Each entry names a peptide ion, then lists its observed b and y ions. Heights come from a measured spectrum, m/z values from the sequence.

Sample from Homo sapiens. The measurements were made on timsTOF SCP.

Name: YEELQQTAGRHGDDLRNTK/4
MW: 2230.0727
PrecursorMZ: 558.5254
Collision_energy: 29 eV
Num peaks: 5
293.113 60 b2
422.156 100 b3
746.416 55 y6
784.898 99 y14++
861.442 80 y7

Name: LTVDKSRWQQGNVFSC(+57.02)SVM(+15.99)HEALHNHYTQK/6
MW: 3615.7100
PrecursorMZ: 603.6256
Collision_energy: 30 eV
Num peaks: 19
215.139 54 b2
429.234 66 b4
464.225 48 y7++
520.767 57 y8++
539.282 58 y4
557.329 57 b5
620.807 44 y10++
621.833 55 b10++
650.344 68 b11++
676.341 49 y5
689.337 31 y11++
707.365 81 b12++
756.900 100 b13++
762.854 79 y12++
812.388 42 y13++
855.904 94 y14++
979.436 80 y16++
986.542 29 b8
1413.723 32 b12

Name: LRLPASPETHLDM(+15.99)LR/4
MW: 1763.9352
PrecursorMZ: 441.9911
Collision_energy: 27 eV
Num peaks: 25
240.668 6 b4++
270.192 42 b2
276.187 8 b5++
288.203 14 y2
319.703 8 b6++
383.277 54 b3
400.708 14 y6++
435.238 19 y3
451.232 20 y7++
480.329 8 b4
515.753 14 y8++
550.265 29 y4
551.366 100 b5
564.279 30 y9++
607.795 26 y10++
638.398 24 b6
643.314 2 y11++
663.349 31 y5
665.859 2 b12++
739.377 3 b13++
800.408 22 y6
901.456 10 y7
965.541 4 b9
1030.499 5 y8
1127.551 3 y9

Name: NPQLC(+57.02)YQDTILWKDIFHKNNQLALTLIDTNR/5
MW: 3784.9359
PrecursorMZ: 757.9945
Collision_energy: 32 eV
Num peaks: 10
390.210 36 y3
473.272 100 y8++
505.237 49 y4
613.276 20 b5
618.321 62 y5
731.405 22 y6
832.452 43 y7
949.516 52 y16++
1016.573 67 y9
1120.473 36 b9